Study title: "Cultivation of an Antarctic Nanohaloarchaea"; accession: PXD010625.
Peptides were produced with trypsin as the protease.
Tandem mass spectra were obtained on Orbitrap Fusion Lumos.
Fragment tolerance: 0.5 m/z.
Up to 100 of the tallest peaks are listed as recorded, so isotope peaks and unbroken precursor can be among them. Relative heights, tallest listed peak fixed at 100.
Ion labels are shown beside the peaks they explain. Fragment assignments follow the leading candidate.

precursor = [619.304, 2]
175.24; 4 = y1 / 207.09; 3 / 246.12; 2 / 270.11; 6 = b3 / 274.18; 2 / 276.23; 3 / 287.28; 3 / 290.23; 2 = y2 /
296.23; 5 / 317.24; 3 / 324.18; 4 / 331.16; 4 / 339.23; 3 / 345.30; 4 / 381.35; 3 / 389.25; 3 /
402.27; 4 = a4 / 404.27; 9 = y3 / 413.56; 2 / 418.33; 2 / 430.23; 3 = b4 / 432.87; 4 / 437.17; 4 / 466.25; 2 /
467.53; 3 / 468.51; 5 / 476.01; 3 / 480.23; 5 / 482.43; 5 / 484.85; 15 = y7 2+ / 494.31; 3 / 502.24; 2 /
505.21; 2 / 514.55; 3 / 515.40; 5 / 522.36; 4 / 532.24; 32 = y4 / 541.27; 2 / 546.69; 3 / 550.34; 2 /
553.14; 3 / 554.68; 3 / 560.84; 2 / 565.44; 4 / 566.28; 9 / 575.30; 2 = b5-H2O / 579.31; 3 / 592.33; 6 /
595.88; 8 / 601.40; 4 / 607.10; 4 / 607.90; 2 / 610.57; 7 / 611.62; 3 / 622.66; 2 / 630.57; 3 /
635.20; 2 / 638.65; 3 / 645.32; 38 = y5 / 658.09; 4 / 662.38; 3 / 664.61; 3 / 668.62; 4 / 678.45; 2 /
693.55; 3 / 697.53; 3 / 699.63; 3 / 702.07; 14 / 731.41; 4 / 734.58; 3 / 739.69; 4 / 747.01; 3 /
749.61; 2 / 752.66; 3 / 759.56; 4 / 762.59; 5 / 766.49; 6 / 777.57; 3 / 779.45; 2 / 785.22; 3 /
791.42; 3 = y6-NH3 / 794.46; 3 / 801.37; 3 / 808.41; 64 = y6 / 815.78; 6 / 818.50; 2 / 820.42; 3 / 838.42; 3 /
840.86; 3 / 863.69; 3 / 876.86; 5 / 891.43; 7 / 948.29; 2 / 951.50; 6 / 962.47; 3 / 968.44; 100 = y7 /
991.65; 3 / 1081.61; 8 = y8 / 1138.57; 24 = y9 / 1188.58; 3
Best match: VGIC[Carbamidomethyl]YIQNDR
How sure: 99%
Formula: C52H84N16O17S | Calculated monoisotopic mass: 1236.5921 Da | Intensity explained: 51% | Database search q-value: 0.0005 | Precursor neutral mass: 1236.593 Da | Order taken from the database: none